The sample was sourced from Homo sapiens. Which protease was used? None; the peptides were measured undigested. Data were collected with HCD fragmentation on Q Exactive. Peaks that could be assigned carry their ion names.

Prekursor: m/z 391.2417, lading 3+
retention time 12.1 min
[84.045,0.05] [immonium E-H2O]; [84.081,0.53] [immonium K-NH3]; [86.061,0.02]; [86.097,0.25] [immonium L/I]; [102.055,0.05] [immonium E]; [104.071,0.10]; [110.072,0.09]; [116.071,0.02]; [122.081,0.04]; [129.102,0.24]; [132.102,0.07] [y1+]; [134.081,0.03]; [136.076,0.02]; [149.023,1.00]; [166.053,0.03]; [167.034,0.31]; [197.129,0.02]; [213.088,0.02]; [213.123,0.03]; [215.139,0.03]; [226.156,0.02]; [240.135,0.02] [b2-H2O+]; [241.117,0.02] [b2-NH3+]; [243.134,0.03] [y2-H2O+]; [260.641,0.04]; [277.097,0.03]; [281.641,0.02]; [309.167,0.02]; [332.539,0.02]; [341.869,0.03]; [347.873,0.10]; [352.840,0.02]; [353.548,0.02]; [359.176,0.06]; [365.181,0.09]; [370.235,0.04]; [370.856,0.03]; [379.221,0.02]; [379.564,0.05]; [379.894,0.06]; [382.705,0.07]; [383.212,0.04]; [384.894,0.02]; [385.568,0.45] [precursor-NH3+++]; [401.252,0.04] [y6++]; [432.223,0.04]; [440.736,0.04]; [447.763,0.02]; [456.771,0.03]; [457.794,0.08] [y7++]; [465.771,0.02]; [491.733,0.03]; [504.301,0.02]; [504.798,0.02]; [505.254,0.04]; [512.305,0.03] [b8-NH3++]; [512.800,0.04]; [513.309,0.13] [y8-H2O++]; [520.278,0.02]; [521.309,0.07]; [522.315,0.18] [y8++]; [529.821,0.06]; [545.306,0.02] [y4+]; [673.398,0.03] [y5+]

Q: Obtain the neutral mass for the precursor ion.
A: The m/z less the proton mass (1.00728), all multiplied by 3, is 1170.703 Da.

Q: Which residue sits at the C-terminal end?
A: Residue: leucine or isoleucine (L/I).

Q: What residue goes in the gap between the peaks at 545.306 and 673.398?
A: The spacing comes out at 128.092. That corresponds to lysine (K), residue mass 128.095.

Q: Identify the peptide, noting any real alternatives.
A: KELKKRQEL
Match probability: 90%